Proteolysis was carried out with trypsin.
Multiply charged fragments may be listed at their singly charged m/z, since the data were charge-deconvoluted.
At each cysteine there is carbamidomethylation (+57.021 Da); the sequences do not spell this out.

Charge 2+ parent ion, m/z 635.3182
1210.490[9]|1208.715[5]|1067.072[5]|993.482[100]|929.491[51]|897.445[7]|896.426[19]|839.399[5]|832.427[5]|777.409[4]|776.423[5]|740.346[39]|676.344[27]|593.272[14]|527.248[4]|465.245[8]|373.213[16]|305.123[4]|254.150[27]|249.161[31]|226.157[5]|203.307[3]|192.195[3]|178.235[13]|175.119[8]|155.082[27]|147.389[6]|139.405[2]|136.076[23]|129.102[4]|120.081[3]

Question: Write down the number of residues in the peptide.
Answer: 11 residues.

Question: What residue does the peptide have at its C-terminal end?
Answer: R, arginine.

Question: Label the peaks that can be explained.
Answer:
mz,ion
175.119,y1 +R
593.272,y5
740.346,y6 +F
839.399,y7 +V
896.426,y8 +G
993.482,y9 +P
305.123,y2-17
676.344,y6-64
832.427,y8-64
249.161,a2
155.082,internal PG
254.150,internal PGV
120.081,immonium F
136.076,immonium Y

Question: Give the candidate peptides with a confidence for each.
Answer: YIPGVFAEAM[Oxidation]R - very strong